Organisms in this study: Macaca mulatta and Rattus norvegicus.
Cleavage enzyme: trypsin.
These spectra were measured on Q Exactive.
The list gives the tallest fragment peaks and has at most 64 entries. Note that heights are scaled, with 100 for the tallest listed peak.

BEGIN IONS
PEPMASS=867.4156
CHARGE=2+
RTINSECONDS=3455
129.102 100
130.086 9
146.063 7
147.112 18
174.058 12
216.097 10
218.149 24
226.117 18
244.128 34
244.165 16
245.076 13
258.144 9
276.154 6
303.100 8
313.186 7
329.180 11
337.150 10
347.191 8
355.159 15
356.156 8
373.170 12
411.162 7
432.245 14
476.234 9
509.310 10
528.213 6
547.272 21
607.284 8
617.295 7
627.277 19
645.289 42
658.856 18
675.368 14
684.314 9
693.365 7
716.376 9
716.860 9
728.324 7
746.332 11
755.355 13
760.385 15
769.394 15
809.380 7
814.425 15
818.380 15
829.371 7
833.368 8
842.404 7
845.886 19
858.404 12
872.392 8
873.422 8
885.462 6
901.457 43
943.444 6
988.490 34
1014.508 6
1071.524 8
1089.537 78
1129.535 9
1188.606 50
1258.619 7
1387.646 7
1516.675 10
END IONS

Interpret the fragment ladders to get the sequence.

The precursor ion (m/z 867.4156, charge 2+) has a neutral mass of 1732.817 Da.

For the y series, read from the C-terminus and start from water plus a proton (19.018):
y1 147.112: +128.094 = K
y2 218.149: +71.037 = A
y3 347.191: +129.042 = E
y4 476.234: +129.043 = E
y5 547.272: +71.038 = A
y6 675.368: +128.096 = K
y8 901.457: +226.089 = a gap that may be E + P (this step gives no order)
y9 988.490: +87.033 = S
y10 1089.537: +101.047 = T
y11 1188.606: +99.069 = V
Going from the last y ion to the whole peptide (MH+): 545.22 = an unread stretch

b-ion ladder, read starting at the N-terminus, from a single proton (1.007):
b1 174.058: +173.051 = M with the terminal +42.01
b2 303.100: +129.042 = E
b? 645.289: +342.189 = a gap that may be R + W (this step gives no order)
b? 746.332: +101.043 = T
b? 833.368: +87.036 = S
b? 1387.646: +554.278 = an unread stretch
b? 1516.675: +129.029 = E
Last b ion to whole peptide (MH+, less water): 199.14 = a gap that may be A + K (this step gives no order)

b 303.100 plus y 1188.606 differs from the neutral mass plus two protons by 243.13 = a gap that may be D + K, or R + S (this step gives no order)

The steps fix [Acetyl]-ME(243.13 Da)VTS(226.089 Da)KAEEAK, where a mass stands for residues that they leave open.

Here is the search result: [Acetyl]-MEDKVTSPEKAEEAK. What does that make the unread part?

- DK: calculated 243.122, observed 243.13
- PE: calculated 226.095, observed 226.089
Whole peptide: calculated 1732.819 Da, measured 1732.817.

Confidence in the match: firm
Matched peaks: 129.102 = y1-H2O | 130.086 = y1-NH3 | 146.063 = a1 | 147.112 = y1 | 174.058 = b1 | 218.149 = y2 | 244.128 = internal DK | 245.076 = internal ED | 258.144 = internal EK | 303.100 = b2 | 329.180 = y3-H2O | 347.191 = y3 | 355.159 = internal EDK-H2O | 373.170 = internal EDK | 476.234 = y4 | 528.213 = b4-H2O | 547.272 = y5 | 617.295 = a5 | 627.277 = b5-H2O | 645.289 = b5 | 658.856 = y12++ | 675.368 = y6 | 684.314 = internal PEKAEE | 728.324 = b6-H2O | 746.332 = b6 | 833.368 = b7 | 858.404 = precursor-H2O++ | 901.457 = y8 | 988.490 = y9 | 1071.524 = y10-H2O | 1089.537 = y10 | 1188.606 = y11 | 1387.646 = b12 | 1516.675 = b13